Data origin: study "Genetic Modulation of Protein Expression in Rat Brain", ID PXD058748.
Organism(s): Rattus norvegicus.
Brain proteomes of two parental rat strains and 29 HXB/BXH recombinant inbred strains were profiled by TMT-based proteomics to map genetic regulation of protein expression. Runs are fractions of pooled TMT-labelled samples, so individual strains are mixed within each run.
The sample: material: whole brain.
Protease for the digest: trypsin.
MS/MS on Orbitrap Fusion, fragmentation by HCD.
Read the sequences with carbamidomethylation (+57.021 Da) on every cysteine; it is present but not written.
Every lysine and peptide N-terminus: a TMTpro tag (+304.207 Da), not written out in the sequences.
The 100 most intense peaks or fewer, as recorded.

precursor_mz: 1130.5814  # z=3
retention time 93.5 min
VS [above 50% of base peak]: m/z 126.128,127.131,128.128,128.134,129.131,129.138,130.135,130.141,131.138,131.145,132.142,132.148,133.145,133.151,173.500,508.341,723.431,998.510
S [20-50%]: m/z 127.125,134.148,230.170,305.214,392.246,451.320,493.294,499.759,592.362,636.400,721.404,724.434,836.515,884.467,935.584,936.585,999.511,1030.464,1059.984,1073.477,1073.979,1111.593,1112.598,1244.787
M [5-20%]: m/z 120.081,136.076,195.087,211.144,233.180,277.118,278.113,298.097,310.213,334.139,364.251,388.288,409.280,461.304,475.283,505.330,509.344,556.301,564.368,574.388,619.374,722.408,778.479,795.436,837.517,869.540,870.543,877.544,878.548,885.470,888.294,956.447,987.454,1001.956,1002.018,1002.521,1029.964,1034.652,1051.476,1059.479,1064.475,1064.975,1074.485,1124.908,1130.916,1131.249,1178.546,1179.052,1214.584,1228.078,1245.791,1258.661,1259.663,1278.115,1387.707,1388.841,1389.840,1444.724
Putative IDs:
  STVEYNIFEGMECHGSPLVVISQGK [99%]
Modified residues: only the fixed ones | Elemental formula: C137[13C]14H239N33[15N]4O46S2 | Monoisotopic mass: 3388.7292 Da | Mass error: -2.0 ppm | Organism: Rattus norvegicus
Fragment matches: 451.320 = y1, 508.341 = y2, 636.400 = y3, 723.431 = y4, 836.515 = y5, 935.584 = y6, 1034.652 = y7, 1244.787 = y9, 1388.841 = y11, 1002.018 = y16++, 392.246 = b1, 493.294 = b2, 592.362 = b3, 721.404 = b4, 884.467 = b5, 998.510 = b6, 1111.593 = b7, 1258.661 = b8, 1387.707 = b9, 1444.724 = b10, 1029.964 = b15++, 1073.477 = b16++, 1178.546 = b18++, 1228.078 = b19++, 619.374 = y3-NH3, 475.283 = b2-H2O, 1064.475 = b16-H2O++, 1064.975 = b16-NH3++, 364.251 = a1, 564.368 = a3, 1124.908 = precursor-NH3+++, 195.087 = internal-HG, 211.144 = internal-PL, 277.118 = internal-FE, 278.113 = internal-YN, 298.097 = internal-CH, 310.213 = internal-PLV, 334.139 = internal-FEG, 409.280 = internal-PLVV, 120.081 = immonium F, 136.076 = immonium Y, 305.214 = whole tag, 126.128 = reporter ion, 127.125 = reporter ion, 127.131 = reporter ion, 128.128 = reporter ion, 128.134 = reporter ion, 129.131 = reporter ion, 129.138 = reporter ion, 130.135 = reporter ion, 130.141 = reporter ion, 131.138 = reporter ion, 131.145 = reporter ion, 132.142 = reporter ion, 132.148 = reporter ion, 133.145 = reporter ion, 133.151 = reporter ion, 134.148 = reporter ion, 509.344 = y2 isotope, 722.408 = b4 isotope, 724.434 = y4 isotope, 837.517 = y5 isotope, 885.470 = b5 isotope, 936.585 = y6 isotope, 999.511 = b6 isotope, 1002.521 = y16++ isotope, 1030.464 = b15++ isotope, 1073.979 = b16++ isotope, 1074.485 = b16++ 2nd isotope, 1112.598 = b7 isotope, 1179.052 = b18++ isotope, 1245.791 = y9 isotope, 1259.663 = b8 isotope, 1389.840 = y11 isotope